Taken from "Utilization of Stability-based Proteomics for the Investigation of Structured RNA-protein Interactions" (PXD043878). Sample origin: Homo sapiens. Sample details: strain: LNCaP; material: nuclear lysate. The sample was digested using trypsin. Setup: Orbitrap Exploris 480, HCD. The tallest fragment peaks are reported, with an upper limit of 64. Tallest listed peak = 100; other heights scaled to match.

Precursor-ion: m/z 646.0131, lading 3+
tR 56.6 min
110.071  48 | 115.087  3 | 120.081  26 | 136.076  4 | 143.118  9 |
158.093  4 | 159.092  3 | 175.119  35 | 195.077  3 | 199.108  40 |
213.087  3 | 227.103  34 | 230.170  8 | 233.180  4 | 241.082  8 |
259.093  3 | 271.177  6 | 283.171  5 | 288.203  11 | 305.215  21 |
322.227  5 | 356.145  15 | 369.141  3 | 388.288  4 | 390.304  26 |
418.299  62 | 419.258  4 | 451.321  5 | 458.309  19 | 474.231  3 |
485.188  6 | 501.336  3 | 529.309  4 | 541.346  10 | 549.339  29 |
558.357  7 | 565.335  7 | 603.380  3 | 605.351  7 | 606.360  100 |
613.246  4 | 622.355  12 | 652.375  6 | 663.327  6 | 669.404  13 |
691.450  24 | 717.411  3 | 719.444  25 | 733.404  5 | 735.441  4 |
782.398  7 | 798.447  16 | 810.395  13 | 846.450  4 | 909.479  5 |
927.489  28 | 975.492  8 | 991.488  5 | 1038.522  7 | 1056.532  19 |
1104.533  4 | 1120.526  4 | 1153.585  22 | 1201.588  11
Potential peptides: {"[+304.2071]-IM[+15.9949]GIPEEEQMGLLR": "low", "[+304.2071]-IMGIPEEEQM[+15.9949]GLLR": "low"}
The doubt is over which residue is modified.
Protein match: Myosin-9 (MYH9, P35579)
Residues: 328-341
Measured neutral mass: 1935.017 Da
Peak assignments for the leading candidate:
175.119 → y1
288.203 → y2
458.309 → y4
717.411 → y6
846.450 → y7
975.492 → y8
1104.533 → y9
1201.588 → y10
418.299 → b1
565.335 → b2
622.355 → b3
735.441 → b4
158.093 → y1-NH3
271.177 → y2-NH3
501.336 → b2-CH4SO
558.357 → b3-CH4SO
390.304 → a1
356.145 → internal-PEE
485.188 → internal-PEEE
613.246 → internal-PEEEQ
305.215 → whole tag